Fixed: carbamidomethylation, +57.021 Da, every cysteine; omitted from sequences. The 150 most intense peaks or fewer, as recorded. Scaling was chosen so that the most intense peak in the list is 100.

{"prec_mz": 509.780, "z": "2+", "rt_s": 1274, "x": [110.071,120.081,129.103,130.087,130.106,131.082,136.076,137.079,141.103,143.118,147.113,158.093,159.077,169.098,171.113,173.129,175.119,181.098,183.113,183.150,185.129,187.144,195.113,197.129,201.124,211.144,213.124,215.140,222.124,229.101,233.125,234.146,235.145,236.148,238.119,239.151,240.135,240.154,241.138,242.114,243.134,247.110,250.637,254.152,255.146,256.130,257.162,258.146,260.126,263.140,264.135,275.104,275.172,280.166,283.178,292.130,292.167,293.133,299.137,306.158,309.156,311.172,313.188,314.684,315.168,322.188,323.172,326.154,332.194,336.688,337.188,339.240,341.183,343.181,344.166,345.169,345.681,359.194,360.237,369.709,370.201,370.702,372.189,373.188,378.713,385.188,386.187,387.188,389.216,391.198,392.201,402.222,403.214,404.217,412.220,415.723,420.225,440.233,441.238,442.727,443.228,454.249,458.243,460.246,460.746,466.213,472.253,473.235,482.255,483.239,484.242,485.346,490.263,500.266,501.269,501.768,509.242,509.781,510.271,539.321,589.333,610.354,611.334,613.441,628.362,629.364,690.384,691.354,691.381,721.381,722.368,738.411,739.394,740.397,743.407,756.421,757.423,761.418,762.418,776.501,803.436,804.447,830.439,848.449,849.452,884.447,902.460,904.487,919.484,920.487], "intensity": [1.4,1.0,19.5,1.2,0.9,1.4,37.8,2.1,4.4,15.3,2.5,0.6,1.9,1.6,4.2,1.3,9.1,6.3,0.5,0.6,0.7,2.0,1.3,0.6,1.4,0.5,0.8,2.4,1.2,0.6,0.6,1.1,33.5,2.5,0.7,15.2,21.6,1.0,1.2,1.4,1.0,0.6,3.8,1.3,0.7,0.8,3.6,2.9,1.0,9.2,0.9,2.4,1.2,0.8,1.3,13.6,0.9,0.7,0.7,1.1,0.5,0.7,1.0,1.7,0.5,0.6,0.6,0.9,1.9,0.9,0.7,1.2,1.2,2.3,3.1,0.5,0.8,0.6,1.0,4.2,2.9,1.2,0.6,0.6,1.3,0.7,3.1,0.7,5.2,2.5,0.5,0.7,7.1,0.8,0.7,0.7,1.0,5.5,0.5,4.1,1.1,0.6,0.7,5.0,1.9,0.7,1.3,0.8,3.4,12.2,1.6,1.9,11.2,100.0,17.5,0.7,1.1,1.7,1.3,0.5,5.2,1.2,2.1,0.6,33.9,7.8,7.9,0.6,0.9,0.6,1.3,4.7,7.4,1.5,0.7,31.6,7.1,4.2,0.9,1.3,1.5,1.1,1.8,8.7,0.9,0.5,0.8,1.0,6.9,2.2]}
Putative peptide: VYQKPPMR [99%]
Modifications: none | Calculated monoisotopic mass: 1017.5430 Da | Species: Homo sapiens | Measured neutral mass: 1017.545 Da
Annotated peaks: 136.076: Y immonium | 137.079: Y immonium isotope | 158.093: y1-NH3 | 175.119: y1 | 195.113: int PP | 229.101: int PM | 235.145: a2 | 236.148: a2 isotope | 250.637: y4(2+) | 257.162: int QK | 263.140: b2 | 264.135: int YQ-CO | 292.130: int YQ | 293.133: int YQ isotope | 306.158: y2 | 314.684: y5(2+) | 326.154: int PPM | 370.201: y6-NH3(2+) | 370.702: y6-NH3(2+) isotope | 378.713: y6(2+) | 386.187: y3-NH3 | 387.188: y3-NH3 isotope | 391.198: b3 | 392.201: b3 isotope | 403.214: y3 | 404.217: y3 isotope | 420.225: int YQK | 454.249: int KPPM | 460.246: y7(2+) | 460.746: y7(2+) isotope | 482.255: y4-H2O | 483.239: y4-NH3 | 484.242: y4-NH3 isotope | 500.266: y4 | 501.269: y4 isotope | 509.781: precursor(2+) | 611.334: y5-NH3 | 628.362: y5 | 629.364: y5 isotope | 739.394: y6-NH3 | 740.397: y6-NH3 isotope | 756.421: y6 | 757.423: y6 isotope | 902.460: y7-NH3 | 919.484: y7 | 920.487: y7 isotope

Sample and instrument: Sample species: Homo sapiens. The sample: clinical group: histologically normal; time: adult; material: frontal cortex; extract: basic reversed-phase peptide fractionation; method: basic reversed-phase fractionation, LTQ Orbitrap Elite; fraction: 23. Protease used: trypsin. Precursor fragmentation: HCD.